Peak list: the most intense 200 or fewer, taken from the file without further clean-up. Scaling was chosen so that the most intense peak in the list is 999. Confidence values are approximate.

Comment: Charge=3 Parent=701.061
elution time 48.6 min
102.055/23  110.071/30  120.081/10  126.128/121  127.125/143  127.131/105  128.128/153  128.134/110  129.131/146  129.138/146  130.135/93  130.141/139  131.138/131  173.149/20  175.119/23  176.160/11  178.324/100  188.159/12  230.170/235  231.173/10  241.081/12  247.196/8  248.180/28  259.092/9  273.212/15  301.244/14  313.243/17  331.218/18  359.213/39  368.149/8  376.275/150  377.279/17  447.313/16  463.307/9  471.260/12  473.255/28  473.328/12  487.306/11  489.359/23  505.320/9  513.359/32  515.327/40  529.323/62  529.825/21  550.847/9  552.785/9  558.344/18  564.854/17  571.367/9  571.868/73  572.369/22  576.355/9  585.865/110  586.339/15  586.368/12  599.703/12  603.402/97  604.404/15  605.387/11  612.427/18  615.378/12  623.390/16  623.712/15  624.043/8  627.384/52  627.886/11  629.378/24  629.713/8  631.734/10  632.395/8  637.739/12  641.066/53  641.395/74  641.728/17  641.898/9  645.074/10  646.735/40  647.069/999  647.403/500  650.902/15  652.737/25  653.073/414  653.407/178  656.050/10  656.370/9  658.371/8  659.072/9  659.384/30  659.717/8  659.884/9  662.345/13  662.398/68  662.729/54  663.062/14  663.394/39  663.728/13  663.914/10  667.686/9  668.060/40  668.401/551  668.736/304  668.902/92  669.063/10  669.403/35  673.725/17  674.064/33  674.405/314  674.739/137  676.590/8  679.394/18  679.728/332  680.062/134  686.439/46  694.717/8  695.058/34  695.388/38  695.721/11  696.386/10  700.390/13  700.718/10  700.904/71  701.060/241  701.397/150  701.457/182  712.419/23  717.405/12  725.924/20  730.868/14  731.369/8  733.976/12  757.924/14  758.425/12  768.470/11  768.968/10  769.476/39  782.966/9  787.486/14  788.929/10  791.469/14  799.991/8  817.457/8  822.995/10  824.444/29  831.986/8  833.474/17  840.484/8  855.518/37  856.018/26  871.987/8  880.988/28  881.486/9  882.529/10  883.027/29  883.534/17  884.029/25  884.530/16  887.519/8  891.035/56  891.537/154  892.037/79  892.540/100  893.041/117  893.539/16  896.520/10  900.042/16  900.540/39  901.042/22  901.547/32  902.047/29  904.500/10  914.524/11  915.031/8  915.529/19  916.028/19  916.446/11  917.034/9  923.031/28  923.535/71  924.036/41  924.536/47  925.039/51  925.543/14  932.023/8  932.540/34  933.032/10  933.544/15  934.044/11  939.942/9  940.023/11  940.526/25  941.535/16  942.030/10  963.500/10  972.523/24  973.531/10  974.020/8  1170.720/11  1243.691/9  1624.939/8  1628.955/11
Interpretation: (+229.16)-ENLNK(+229.16)LM(+15.99)T(+79.97)NLK(+229.16), 0.99
Modifications: a TMT 6/10/11-plex tag on the N-terminus, a TMT 6/10/11-plex tag on K5, oxidation on M7, phosphorylation on T8 and a TMT 6/10/11-plex tag on K11
Formula: C80[13C]12H161N19[15N]3O28PS
Calculated mass: 2100.1623 Da
Intensity explained: 40%
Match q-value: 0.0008
Order taken from the database: N4-K5
Fragment annotation: y1 at 376.275 | y2 at 489.359 | y3 at 603.402 | y10^2+ at 871.987 | b1 at 359.213 | b2 at 473.255 | b3 at 586.339 | b5^2+ at 529.323 | b6 at 1170.720 | b6^2+ at 585.865 | b7^2+ at 659.384 | y4-H3PO4 at 686.439 | y5-H3PO4 at 833.474 | y10-H3PO4^2+ at 822.995 | b9-H3PO4^2+ at 757.924 | a1 at 331.218 | a3 at 558.344 | precursor-H3PO4^3+ at 668.401 | precursor-CH4SO^3+ at 679.728 | precursor-H2O^3+ at 695.058 | precursor^3+ at 701.060 | immonium E at 102.055 | tag ion at 230.170 | tag reporter at 126.128 | tag reporter at 127.125 | tag reporter at 127.131 | tag reporter at 128.128 | tag reporter at 128.134 | tag reporter at 129.131 | tag reporter at 129.138 | tag reporter at 130.135 | tag reporter at 130.141 | tag reporter at 131.138 | tag ion isotope at 231.173 | y1 isotope at 377.279 | b5^2+ isotope at 529.825 | b6^2+ isotope at 586.368 | y3 isotope at 604.404 | b7^2+ isotope at 659.884 | precursor-H3PO4^3+ isotope at 668.736 | precursor-CH4SO^3+ isotope at 680.062 | precursor-H2O^3+ isotope at 695.388 | precursor-H2O^3+ 2nd isotope at 695.721 | precursor^3+ isotope at 701.397 | b9-H3PO4^2+ isotope at 758.425

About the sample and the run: Sample source (organism): Mus musculus. Proteolytic enzyme: trypsin. The mass spectrometer used for acquisition was Orbitrap Fusion Lumos.